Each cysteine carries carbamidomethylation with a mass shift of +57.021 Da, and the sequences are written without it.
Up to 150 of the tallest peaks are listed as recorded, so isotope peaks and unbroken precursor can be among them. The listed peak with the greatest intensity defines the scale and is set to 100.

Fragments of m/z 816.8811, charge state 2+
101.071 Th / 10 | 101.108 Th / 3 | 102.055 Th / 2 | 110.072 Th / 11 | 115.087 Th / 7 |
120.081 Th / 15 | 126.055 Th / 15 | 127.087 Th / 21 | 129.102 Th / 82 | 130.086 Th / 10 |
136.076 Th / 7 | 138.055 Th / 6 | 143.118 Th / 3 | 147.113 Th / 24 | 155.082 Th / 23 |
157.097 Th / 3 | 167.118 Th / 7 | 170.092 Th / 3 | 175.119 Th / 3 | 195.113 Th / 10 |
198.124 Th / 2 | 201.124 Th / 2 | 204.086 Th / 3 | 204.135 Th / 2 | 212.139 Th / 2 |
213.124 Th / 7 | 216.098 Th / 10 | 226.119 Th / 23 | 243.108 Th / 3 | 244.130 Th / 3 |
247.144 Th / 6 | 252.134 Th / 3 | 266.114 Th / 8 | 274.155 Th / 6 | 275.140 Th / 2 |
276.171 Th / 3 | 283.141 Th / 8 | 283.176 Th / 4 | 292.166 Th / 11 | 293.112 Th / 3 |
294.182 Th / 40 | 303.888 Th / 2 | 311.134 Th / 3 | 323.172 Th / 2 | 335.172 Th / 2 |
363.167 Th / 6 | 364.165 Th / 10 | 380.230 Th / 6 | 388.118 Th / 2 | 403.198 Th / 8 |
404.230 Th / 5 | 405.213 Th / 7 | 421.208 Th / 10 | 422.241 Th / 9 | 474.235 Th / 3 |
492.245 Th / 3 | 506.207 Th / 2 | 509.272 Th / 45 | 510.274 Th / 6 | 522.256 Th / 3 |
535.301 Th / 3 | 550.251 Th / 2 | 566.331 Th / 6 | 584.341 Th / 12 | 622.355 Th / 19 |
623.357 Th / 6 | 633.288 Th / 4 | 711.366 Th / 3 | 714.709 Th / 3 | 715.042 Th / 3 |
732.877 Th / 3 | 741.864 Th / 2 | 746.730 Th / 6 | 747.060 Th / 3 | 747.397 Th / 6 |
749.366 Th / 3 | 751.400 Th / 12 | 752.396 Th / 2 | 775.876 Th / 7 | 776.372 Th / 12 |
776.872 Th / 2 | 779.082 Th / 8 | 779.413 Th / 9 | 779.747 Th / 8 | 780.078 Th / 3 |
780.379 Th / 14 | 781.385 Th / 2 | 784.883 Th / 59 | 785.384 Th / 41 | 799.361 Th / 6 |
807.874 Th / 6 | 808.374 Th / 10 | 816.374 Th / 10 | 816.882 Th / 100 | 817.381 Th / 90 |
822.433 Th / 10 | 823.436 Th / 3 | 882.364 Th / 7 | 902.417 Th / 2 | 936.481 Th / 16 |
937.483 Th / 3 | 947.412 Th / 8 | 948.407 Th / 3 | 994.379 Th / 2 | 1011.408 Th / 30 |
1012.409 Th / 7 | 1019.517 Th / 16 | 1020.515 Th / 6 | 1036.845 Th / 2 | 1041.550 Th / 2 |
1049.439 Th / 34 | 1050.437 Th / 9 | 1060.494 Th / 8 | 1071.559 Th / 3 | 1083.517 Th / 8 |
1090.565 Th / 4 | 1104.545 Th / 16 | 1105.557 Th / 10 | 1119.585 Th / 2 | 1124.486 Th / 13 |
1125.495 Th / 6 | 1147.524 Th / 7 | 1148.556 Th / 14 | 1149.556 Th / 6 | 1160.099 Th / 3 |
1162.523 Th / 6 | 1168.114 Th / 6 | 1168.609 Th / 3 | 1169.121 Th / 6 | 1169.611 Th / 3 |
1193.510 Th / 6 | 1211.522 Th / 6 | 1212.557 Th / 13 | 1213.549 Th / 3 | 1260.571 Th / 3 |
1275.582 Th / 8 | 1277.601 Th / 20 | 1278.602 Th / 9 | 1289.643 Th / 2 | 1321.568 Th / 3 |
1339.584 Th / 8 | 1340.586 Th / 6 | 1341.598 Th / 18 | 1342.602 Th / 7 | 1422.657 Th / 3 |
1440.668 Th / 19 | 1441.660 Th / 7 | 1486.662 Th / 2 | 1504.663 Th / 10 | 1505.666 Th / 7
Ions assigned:
y1 147.113
y2 294.182
y3 422.241
y4 509.272
y5 622.355
y6 751.400
y7 822.433
y8 936.481
y9 1083.517
y10 1212.557
y11 1341.598
y12 1504.663
b2 292.166
b3 421.208
b4 550.251
b7 882.364
b8 1011.408
b8++ 506.207
b9 1124.486
b10 1211.522
b11 1339.584
b12 1486.662
y1-H2O 129.102
y1-NH3 130.086
y2-H2O 276.171
y3-H2O 404.230
y3-NH3 405.213
y4-NH3 492.245
y9-CH4SO 1019.517
y10-CH4SO 1148.556
y11-CH4SO 1277.601
y12-CH4SO 1440.668
b2-H2O 274.155
b2-NH3 275.140
b3-H2O 403.198
b5-CH4SO 633.288
b8-CH4SO 947.412
b8-NH3 994.379
b9-CH4SO 1060.494
b10-CH4SO 1147.524
b10-H2O 1193.510
b11-CH4SO 1275.582
b11-H2O 1321.568
b12-CH4SO 1422.657
a1 101.108
a4 522.256
parent-CH4SO++ 784.883
parent-H2O++ 807.874
parent-NH3++ 808.374
parent++ 816.882
internal SQF 363.167
immonium Q 101.071
immonium E 102.055
immonium F 120.081
immonium Y 136.076
y4 13C 510.274
y5 13C 623.357
y6 13C 752.396
parent-CH4SO++ 13C 785.384
parent++ 13C 817.381
y7 13C 823.436
y8 13C 937.483
b8-CH4SO 13C 948.407
b8 13C 1012.409
y9-CH4SO 13C 1020.515
b9 13C 1125.495
y10-CH4SO 13C 1149.556
y11-CH4SO 13C 1278.602
b11 13C 1340.586
y11 13C 1342.602
y12-CH4SO 13C 1441.660
y12 13C 1505.666
Best candidate: KYEEM[+15.9949]NAEISQFK
Reliability: 0.99
Molecular formula: C71H109N17O25S
Error: -1.5 ppm
Matched intensity: 67%
Bonds covered: 12 of 12

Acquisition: Sample source (organism): Homo sapiens. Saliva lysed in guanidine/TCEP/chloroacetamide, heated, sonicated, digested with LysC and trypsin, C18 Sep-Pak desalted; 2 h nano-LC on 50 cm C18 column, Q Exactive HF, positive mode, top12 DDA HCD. Sample conditions: material: stimulated saliva; extract: LysC and trypsin digest; method: nano-LC C18 reversed phase, Q Exactive HF, top12 DDA HCD. The digestion used trypsin. Precursor fragmentation: HCD.